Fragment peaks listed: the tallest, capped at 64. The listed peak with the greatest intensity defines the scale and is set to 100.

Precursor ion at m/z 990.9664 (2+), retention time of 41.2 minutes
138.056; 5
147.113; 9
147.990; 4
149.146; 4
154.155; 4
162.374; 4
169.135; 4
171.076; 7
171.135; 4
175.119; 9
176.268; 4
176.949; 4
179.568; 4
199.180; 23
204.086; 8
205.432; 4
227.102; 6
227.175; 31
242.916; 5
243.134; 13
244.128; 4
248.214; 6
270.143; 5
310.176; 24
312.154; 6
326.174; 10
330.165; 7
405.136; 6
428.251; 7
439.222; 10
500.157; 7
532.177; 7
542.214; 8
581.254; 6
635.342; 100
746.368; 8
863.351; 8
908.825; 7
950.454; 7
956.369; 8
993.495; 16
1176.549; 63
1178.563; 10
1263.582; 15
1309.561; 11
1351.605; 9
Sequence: ILESSTSSPEGEEPVEYK - highly likely
Calculated mass: 1979.9211 Da
Matched intensity: 63%
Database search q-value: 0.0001
Neutral mass: 1979.918 Da
Fragment matches:
138.056; 5 unknown
147.113; 9 y(1)
147.990; 4 unknown
149.146; 4 unknown
154.155; 4 unknown
162.374; 4 unknown
169.135; 4 unknown
171.076; 7 unknown
171.135; 4 unknown
175.119; 9 unknown
176.268; 4 unknown
176.949; 4 unknown
179.568; 4 unknown
199.180; 23 a(2)
204.086; 8 unknown
205.432; 4 unknown
227.102; 6 int(PE)
227.175; 31 b(2)
242.916; 5 unknown
243.134; 13 int(LE)
244.128; 4 unknown
248.214; 6 unknown
270.143; 5 unknown
310.176; 24 y(2)
312.154; 6 unknown
326.174; 10 int(EPV)
330.165; 7 int(LES)
405.136; 6 unknown
428.251; 7 unknown
439.222; 10 y(3)
500.157; 7 unknown
532.177; 7 unknown
542.214; 8 int(PEGEE)
581.254; 6 unknown
635.342; 100 y(5)
746.368; 8 y(6)-H2O
863.351; 8 unknown
908.825; 7 unknown
950.454; 7 y(8)
956.369; 8 unknown
993.495; 16 unknown
1176.549; 63 y(10)
1178.563; 10 unknown
1263.582; 15 y(11)
1309.561; 11 unknown
1351.605; 9 unknown

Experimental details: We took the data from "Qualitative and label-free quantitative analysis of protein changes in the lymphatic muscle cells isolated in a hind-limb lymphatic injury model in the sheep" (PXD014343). The sample was sourced from Ovis aries. Sample conditions: material: primary lymphatic muscle cells (cultured); medium: DMEM high glucose with 10% fetal bovine serum; pooling: cells pooled from three sheep by leg of origin. enzyme=trypsin. Mass spectrometer: Q Exactive.